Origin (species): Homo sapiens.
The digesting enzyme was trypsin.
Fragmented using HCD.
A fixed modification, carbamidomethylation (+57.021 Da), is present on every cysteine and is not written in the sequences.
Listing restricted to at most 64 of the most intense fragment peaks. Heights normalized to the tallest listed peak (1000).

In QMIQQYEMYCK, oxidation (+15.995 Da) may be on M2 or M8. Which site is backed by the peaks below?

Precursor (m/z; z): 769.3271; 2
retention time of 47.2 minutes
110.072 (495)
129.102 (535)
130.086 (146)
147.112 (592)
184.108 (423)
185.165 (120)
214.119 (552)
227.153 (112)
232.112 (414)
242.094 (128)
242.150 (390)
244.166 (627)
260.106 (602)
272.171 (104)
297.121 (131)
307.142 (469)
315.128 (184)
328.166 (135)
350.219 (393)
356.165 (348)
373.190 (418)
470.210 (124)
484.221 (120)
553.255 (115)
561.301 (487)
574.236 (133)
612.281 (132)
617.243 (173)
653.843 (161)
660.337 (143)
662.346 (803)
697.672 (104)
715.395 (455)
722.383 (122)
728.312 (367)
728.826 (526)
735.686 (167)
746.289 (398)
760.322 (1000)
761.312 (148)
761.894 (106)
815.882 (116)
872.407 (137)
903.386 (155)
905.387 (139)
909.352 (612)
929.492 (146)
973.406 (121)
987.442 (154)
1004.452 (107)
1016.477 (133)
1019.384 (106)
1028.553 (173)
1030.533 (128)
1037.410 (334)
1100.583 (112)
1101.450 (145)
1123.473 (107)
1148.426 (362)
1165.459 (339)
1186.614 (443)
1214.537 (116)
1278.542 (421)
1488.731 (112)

ion(s): b2 at 260.106, y6 at 909.352 and y9 at 1278.542 | fits: M8 | does not fit: M2. The answer is M8, corresponding to QMIQQYEM[Oxidation]YCK.

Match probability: 0.99
Peaks accounted for: 760.322 p-H2O^2+; 909.352 y6; 260.106 b2; 147.112 y1; 129.102 y1-H2O; 307.142 y2; 1278.542 y9; 373.190 b3; 232.112 a2; 746.289 y5; 242.150 internal IQ; 1148.426 y8-NH3; 356.165 b3-NH3; 1165.459 y8; 1037.410 y7; 617.243 y4; 903.386 b7-H2O; 130.086 y1-NH3; 574.236 y8-H2O^2+; 612.281 b5-NH3; 242.094 b2-H2O; 470.210 y3; 973.406 y7-CH4SO; 484.221 b4-NH3; 1004.452 b8-CH4SO; 1019.384 y7-H2O